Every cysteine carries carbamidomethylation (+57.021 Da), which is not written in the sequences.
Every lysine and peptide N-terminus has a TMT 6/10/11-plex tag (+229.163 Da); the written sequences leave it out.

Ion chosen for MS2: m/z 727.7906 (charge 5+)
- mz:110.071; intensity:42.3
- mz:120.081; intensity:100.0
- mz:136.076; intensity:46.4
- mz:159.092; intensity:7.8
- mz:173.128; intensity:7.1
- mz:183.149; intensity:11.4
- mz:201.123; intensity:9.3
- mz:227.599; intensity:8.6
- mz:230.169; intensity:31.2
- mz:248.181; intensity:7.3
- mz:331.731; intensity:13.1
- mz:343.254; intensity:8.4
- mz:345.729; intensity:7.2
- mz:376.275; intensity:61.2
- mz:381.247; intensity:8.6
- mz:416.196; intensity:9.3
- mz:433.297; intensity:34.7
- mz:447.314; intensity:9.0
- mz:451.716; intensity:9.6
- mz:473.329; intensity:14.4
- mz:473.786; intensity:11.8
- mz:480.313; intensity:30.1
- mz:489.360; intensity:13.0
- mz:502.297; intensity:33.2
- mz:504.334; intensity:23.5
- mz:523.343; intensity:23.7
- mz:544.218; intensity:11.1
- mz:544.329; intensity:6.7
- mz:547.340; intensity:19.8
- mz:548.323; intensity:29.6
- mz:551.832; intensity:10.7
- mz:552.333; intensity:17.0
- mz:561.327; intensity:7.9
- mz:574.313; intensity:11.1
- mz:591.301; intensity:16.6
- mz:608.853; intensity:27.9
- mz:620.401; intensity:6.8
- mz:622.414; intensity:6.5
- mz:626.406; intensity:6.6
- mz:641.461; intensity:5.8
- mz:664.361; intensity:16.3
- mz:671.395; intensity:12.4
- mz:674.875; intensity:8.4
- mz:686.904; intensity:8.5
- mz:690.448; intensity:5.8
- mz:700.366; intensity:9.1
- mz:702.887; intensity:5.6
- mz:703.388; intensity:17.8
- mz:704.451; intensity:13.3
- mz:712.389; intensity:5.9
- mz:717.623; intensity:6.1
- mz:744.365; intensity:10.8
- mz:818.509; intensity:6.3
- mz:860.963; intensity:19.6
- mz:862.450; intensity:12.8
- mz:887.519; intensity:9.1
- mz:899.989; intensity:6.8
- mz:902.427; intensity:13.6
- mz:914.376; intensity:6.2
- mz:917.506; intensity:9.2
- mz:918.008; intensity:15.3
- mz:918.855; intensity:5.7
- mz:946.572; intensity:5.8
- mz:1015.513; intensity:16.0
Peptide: IHPLAGQGVNMGFGDISSLVHHLSTAAFN[Deamidated]GK (more likely than not)
Measured neutral mass: 3633.917 Da
Annotation:
  110.07 imm(H)
  120.08 imm(F)
  173.13 int(IS-CO)
  201.12 int(IS)
  230.17 whole tag
  343.25 b1
  345.73 b4++
  376.28 y1
  381.25 b5++
  433.30 y2
  473.79 b7++
  480.31 b2
  502.30 b8++
  548.32 y3
  551.83 b9++
  608.85 b10++
  690.45 b4
  702.89 b12++
  818.51 b6
  862.45 b15++
  899.99 y15++
  946.57 b7

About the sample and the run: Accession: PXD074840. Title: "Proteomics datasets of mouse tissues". The analysed material came from Mus musculus. Sample conditions: strain: C57BL/6N; sex: male and female mixed in TMT set. Proteolytic enzyme: trypsin. The instrument was Orbitrap Exploris 240, and the fragmentation method was HCD.